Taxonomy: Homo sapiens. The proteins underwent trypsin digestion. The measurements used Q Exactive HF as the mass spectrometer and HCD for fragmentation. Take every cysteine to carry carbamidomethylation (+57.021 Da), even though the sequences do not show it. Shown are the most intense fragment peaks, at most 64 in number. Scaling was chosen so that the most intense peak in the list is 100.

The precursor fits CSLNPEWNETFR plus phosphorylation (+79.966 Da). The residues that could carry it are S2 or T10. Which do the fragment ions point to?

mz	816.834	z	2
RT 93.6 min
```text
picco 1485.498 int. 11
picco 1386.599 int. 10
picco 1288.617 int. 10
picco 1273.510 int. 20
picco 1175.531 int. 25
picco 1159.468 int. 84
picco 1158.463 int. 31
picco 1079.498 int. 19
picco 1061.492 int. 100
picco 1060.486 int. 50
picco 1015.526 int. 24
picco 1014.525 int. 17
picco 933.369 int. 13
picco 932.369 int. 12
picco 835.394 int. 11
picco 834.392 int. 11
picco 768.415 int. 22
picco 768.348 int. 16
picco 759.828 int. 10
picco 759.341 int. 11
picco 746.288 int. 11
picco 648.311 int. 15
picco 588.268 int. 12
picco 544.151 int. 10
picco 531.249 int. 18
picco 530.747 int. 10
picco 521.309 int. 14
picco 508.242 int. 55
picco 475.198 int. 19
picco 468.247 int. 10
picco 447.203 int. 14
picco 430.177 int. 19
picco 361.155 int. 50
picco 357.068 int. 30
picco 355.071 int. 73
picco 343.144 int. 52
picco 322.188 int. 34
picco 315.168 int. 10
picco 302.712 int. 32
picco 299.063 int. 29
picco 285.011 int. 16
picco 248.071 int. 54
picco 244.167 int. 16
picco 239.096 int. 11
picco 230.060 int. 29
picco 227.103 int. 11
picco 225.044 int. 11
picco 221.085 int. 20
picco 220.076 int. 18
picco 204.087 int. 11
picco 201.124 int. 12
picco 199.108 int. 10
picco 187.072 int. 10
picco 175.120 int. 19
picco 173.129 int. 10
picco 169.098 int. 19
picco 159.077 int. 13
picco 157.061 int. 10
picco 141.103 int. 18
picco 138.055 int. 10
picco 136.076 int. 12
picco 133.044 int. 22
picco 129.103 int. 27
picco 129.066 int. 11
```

Result: site T10, CSLNPEWNET[Phospho]FR. The assignment to T10 agrees with b2 at 248.071, b3 at 361.155 and y8 at 1158.463, while the assignment to S2 does not.

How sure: 99%
Fragment matches:
y1	175.120
y2	322.188
y5	746.288
y6	932.369
y8	1158.463
b2	248.071
b3	361.155
b4	475.198
y5-H3PO4	648.311
y6-H3PO4	834.392
y8-H3PO4	1060.486
y8-H3PO4²⁺	530.747
b2-H2O	230.060
b3-H2O	343.144
a1	133.044
a2	220.076
a4	447.203
SLN internal	315.168
EWN internal	430.177
y6-H3PO4+i	835.394
y6+i	933.369